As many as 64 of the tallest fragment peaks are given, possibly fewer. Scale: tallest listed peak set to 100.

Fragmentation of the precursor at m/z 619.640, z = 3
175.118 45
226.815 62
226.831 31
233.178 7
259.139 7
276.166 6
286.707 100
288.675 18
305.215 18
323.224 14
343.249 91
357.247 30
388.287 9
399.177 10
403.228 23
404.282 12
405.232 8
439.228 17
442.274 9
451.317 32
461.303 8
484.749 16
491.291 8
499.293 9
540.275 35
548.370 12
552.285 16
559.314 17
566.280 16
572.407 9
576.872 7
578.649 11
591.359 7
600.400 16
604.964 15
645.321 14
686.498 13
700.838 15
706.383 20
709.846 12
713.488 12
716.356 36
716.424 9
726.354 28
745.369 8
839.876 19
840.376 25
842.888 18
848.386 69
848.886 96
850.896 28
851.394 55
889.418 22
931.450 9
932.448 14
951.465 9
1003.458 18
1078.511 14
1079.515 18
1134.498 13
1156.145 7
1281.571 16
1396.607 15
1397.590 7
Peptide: [TMTpro]-RDFMNYWTYTR [99%]
Calculated mass: 1855.9000 Da
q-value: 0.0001
Taxon: Bdellovibrio bacteriovorus
Order not fixed by the main ion series: R1-D2
Fragment matches:
175.118 y1
259.139 y2-NH3
276.166 y2
288.675 b2++
305.215 cleaved tag
439.228 y3
484.749 b5++
540.275 y4
559.314 b2-NH3
566.280 b6++
700.838 b8-H2O++
706.383 b3-NH3
709.846 b8++
726.354 y5
889.418 y6
951.465 b5-NH3
1003.458 y7
1134.498 y8
1281.571 y9

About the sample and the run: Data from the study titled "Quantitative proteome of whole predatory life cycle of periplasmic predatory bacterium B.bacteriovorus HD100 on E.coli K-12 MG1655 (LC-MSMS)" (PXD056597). The sample comes from Bdellovibrio bacteriovorus HD100. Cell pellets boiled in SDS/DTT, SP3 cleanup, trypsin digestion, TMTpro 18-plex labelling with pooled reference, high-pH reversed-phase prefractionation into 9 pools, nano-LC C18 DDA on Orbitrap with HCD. The sample: strain: HD100 and K-12 MG1655; material: cell pellet; genotype: wild type; medium: Ca/HEPES buffer. The proteins underwent trypsin digestion. The measurements were made on Orbitrap Fusion Lumos.